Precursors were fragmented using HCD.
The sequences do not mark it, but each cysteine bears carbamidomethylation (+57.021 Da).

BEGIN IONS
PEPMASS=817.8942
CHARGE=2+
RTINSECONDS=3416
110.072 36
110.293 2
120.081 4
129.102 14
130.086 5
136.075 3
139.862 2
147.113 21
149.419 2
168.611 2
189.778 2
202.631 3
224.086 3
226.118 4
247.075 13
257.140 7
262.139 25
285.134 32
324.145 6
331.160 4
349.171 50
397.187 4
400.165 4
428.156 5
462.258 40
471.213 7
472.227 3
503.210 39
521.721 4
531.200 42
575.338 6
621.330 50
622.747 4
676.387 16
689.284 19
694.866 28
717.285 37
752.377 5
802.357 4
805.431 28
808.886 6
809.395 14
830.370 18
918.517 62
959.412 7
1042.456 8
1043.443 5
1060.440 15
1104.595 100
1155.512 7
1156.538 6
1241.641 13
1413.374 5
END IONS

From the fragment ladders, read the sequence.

Precursor (2+) at m/z 817.8942: neutral mass 1633.774 Da.

y ladder, read from the C-terminal end, beginning with water plus a proton (19.018):
y1 147.113: +128.095 = K
y2 262.139: +115.026 = D
y3 349.171: +87.032 = S
y4 462.258: +113.087 = L/I
y5 575.338: +113.080 = L/I
y6 676.387: +101.049 = T
y7 805.431: +129.044 = E
y8 918.517: +113.086 = L/I
y9 1104.595: +186.078 = W
y10 1241.641: +137.046 = H
Final y -> MH+: 393.14 = a gap that this step does not resolve

The b ladder begins at 1.007 (a proton) and is read from the N-terminus:
b2 247.075: +246.068 = a mass that would fit D + M
b4 531.200: +284.125 = a mass that would fit F + H
b5 717.285: +186.085 = W
b6 830.370: +113.085 = L/I
b7 959.412: +129.042 = E
b8 1060.440: +101.028 = T

The complement of y 1241.641 lies 147.07 from b 247.075: F

Combined: [246.068]FHWLETLLSDK. These steps give only the mass of each gap. I and L are not distinguished.

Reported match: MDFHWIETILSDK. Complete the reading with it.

246.068: MD, 246.067 by calculation
Peptide mass: 1633.781 Da (calculated).

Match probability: 0.99
Identified fragments: imm(H) = 110.072, imm(F) = 120.081, y1-H2O = 129.102, y1-NH3 = 130.086, y1 = 147.113, b2 = 247.075, internal FH-CO = 257.140, y2 = 262.139, internal FH = 285.134, internal HW = 324.145, y3-H2O = 331.160, y3 = 349.171, y4 = 462.258, internal FHW = 471.213, a4 = 503.210, b8-H2O++ = 521.721, b4 = 531.200, y5 = 575.338, y10++ = 621.330, y6 = 676.387, a5 = 689.284, y11++ = 694.866, b5 = 717.285, y12++ = 752.377, y7 = 805.431, parent-H2O++ = 808.886, parent-NH3++ = 809.395, b6 = 830.370, y8 = 918.517, b7 = 959.412, b8-H2O = 1042.456, b8 = 1060.440, y9 = 1104.595, b9-H2O = 1155.512, y10 = 1241.641